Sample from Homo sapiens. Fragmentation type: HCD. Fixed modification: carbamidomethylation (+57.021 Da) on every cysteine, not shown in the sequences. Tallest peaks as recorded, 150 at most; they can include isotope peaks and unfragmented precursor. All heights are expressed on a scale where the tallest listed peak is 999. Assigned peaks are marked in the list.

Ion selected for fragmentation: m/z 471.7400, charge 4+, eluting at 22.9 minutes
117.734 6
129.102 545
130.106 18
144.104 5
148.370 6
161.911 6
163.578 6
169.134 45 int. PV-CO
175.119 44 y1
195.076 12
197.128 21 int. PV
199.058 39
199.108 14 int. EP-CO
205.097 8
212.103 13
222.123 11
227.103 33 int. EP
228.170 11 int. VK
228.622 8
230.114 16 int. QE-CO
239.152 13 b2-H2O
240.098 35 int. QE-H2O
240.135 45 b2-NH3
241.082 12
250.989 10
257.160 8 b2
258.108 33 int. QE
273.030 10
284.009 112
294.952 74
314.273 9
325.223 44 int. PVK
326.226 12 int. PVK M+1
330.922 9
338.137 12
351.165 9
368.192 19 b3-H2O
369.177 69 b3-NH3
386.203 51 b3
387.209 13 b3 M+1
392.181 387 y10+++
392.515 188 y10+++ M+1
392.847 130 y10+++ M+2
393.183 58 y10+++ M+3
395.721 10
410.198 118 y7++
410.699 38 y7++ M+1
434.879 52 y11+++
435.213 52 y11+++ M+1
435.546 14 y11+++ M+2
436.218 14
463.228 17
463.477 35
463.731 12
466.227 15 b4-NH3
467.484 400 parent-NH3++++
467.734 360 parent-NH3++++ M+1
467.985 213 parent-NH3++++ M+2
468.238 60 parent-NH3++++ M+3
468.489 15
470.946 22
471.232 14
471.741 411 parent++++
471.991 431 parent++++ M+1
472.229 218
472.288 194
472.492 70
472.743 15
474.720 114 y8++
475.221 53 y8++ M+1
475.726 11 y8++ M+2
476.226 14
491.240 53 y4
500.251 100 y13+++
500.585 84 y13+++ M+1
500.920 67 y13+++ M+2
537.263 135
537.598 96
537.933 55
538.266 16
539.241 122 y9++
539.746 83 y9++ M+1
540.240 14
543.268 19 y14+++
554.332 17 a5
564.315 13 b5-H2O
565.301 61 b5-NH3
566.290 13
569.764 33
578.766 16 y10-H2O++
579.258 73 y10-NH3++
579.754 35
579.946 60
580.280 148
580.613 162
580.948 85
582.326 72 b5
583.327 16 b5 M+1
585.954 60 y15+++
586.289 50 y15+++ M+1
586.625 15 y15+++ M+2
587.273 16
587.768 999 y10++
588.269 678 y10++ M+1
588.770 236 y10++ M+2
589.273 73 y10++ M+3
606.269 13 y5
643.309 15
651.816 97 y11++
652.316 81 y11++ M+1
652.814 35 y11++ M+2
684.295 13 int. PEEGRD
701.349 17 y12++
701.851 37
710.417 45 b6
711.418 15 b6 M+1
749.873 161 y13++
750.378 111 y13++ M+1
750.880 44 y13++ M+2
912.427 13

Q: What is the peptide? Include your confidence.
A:
* KQEPVKPEEGRDMANR [firm, 99%]